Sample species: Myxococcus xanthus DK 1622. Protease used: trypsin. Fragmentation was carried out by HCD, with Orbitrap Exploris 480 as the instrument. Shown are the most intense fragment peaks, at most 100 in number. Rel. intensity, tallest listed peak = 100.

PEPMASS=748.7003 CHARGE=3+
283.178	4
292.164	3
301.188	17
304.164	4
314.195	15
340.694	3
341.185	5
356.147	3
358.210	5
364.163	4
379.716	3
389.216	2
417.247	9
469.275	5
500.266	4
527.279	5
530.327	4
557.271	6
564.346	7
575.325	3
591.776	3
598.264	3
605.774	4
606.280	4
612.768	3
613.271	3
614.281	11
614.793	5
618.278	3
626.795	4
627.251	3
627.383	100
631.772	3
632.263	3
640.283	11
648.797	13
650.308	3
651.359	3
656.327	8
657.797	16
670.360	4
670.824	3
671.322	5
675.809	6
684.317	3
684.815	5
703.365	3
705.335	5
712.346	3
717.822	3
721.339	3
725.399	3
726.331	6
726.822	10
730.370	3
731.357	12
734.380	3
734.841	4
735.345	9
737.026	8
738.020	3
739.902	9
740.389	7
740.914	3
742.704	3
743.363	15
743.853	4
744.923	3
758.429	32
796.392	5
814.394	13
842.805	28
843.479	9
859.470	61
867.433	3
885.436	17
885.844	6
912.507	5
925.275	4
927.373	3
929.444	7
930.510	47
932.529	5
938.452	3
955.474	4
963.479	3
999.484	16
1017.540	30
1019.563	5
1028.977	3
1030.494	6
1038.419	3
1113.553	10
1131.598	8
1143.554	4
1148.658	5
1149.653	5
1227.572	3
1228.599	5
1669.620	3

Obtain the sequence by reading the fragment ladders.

A precursor at m/z 748.7003 with charge 3+ means a neutral mass of 2243.079 Da.

The y ladder begins at 19.018 (water plus a proton) and is read from the C-terminus:
y2 304.164: +285.146 = a gap, perhaps E + R, or V + W
y3 417.247: +113.083 = L/I
y4 530.327: +113.080 = L/I
y5 627.383: +97.056 = P
y6 758.429: +131.046 = M
y7 859.470: +101.041 = T
y8 930.510: +71.040 = A
y9 1017.540: +87.030 = S
y10 1131.598: +114.058 = N
The last y ion falls 1112.49 short of MH+, which corresponds to an unresolved gap

b ions, from the N-terminus, starting at a proton (1.007):
b? 301.188: +300.181 = an unresolved gap
b? 527.279: +226.091 = a gap, perhaps E + P
b? 656.327: +129.048 = E
b? 743.363: +87.036 = S
b? 814.394: +71.031 = A
b? 885.436: +71.042 = A
b? 999.484: +114.048 = N
b? 1227.572: +228.088 = a gap, perhaps M + P, or N + N

Given the precursor mass, the b ion at 999.484 and the y ion at 1131.598 break bonds that are 114.01 apart: N

Combined: (300.181 Da)(226.091 Da)ESAANNNSATMPLL(285.146 Da). These steps give only the mass of each gap. Any L could be I.

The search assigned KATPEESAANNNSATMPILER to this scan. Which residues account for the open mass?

The gap of 300.181 is KAT, calculated 300.180.
The gap of 226.091 is PE, calculated 226.095.
The gap of 285.146 is ER, calculated 285.144.
The whole peptide comes to 2243.085 Da, against 2243.079 measured.

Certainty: almost certain, 99%
Peak annotations: 283.178 -> b3-H2O; 301.188 -> b3; 304.164 -> y2; 314.195 -> y5++; 356.147 -> internal PEE; 379.716 -> y6++; 417.247 -> y3; 500.266 -> y9-H2O++; 527.279 -> b5; 530.327 -> y4; 557.271 -> b11++; 605.774 -> b12-NH3++; 606.280 -> b12-NH3++ 13C; 614.281 -> b12++; 614.793 -> y11-NH3++; 627.383 -> y5; 648.797 -> b13-H2O++; 656.327 -> b6; 657.797 -> b13++; 671.322 -> y12-H2O++; 684.317 -> b14-H2O++; 684.815 -> b14-NH3++; 726.331 -> b7-NH3; 734.841 -> b15-H2O++; 742.704 -> precursor-H2O+++; 743.363 -> b7; 743.853 -> b15++; 758.429 -> y6; 796.392 -> b8-H2O; 814.394 -> b8; 859.470 -> y7; 867.433 -> b9-H2O; 885.436 -> b9; 912.507 -> y8-H2O; 930.510 -> y8; 999.484 -> b10; 1017.540 -> y9; 1113.553 -> y10-H2O; 1131.598 -> y10; 1227.572 -> b12; 1228.599 -> y11-NH3